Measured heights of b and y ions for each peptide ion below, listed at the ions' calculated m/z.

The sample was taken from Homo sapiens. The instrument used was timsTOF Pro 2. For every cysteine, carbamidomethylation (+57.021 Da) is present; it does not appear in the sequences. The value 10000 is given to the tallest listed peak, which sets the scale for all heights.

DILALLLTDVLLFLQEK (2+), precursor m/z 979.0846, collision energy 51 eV
413.239 [5674] b4
517.298 [5854] y4
526.324 [5493] b5
639.408 [10000] b6
777.451 [7656] y6
1205.678 [5044] y10
1318.762 [4055] y11
1553.955 [811] b14

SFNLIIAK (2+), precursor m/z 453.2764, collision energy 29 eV
331.234 [7690] y3
349.151 [4614] b3
444.318 [6152] y4
462.235 [6309] b4
557.402 [5078] y5
671.445 [10000] y6
818.513 [5845] y7

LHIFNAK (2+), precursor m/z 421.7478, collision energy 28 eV
218.150 [4639] y2
251.150 [8291] b2
332.193 [4714] y3
364.234 [4258] b3
479.261 [3574] y4
592.345 [10000] y5
625.346 [4067] b5
696.383 [2395] b6
729.404 [1559] y6

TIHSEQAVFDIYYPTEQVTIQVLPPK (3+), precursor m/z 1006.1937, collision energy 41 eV
341.218 [8130] y3
454.302 [9067] y4
564.770 [9814] b10^2
621.312 [7476] b11^2
681.429 [7568] y6
702.843 [7104] b12^2
725.419 [8130] y13^2
784.375 [1776] b13^2
794.513 [7944] y7
806.951 [7661] y14^2
866.437 [5420] b8
883.425 [10000] b15^2
895.561 [6450] y8
994.630 [841] y9
1011.976 [6260] b17^2
1013.505 [5605] b9
1061.510 [5049] b18^2
1122.688 [5049] y10
1128.532 [1776] b10
1232.605 [5796] b21^2
1241.616 [8037] b11
1282.139 [7944] b22^2
1338.681 [4485] b23^2
1449.831 [841] y13
1567.743 [2336] b13

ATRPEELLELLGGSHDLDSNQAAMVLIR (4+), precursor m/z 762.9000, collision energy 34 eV
288.203 [4663] y2
401.287 [7231] y3
455.753 [6284] b8^2
500.355 [10000] y4
520.275 [7295] b9^2
576.817 [4663] b10^2
631.396 [4258] y5
633.359 [3647] b11^2
684.331 [5068] b6
702.433 [9731] y6
773.470 [2703] y7
791.904 [3242] y14^2
797.415 [6016] b7
859.939 [6758] b16^2
892.441 [5474] y17^2
901.529 [4595] y8
910.499 [6353] b8
916.481 [7568] b17^2
948.983 [3242] y18^2
973.995 [7432] b18^2
1005.525 [6284] y19^2
1015.572 [3853] y9
1017.511 [3918] b19^2
1039.542 [2837] b9
1074.532 [5879] b20^2
1138.561 [6553] b21^2
1152.626 [4189] b10
1174.080 [5610] b22^2
1209.598 [1284] b23^2
1217.631 [3108] y11
1322.731 [2905] b12

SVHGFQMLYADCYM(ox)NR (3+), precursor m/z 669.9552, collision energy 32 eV
289.162 [3008] y2
324.167 [3245] b3
381.188 [1715] b4
394.181 [3879] b7^2
436.197 [1399] y3
450.723 [6333] b8^2
473.181 [1874] y7^2
528.257 [1556] b5
532.255 [2534] b9^2
554.713 [2295] y8^2
567.774 [2744] b10^2
599.261 [2798] y4
625.287 [2903] b11^2
656.315 [4143] b6
759.291 [2744] y5
786.834 [237] b13^2
787.356 [10000] b7
874.318 [2744] y6
900.440 [4221] b8
945.355 [3086] y7
1063.503 [1345] b9
1108.419 [1108] y8
1134.540 [1425] b10
1221.503 [1531] y9
1249.567 [1135] b11

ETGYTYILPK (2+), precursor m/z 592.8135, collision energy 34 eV
244.166 [4868] y2
357.250 [8882] y3
451.182 [4736] b4
470.334 [10000] y4
633.397 [6909] y5
715.293 [4407] b6
734.445 [8687] y6
897.508 [2764] y7
954.529 [3354] y8

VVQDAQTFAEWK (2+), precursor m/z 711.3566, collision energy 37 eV
462.235 [3999] y3
533.272 [9219] y4
680.340 [6523] y5
781.388 [1044] y6
909.446 [9307] y7
960.479 [3914] b9
980.484 [6523] y8
1095.510 [10000] y9
1223.569 [6001] y10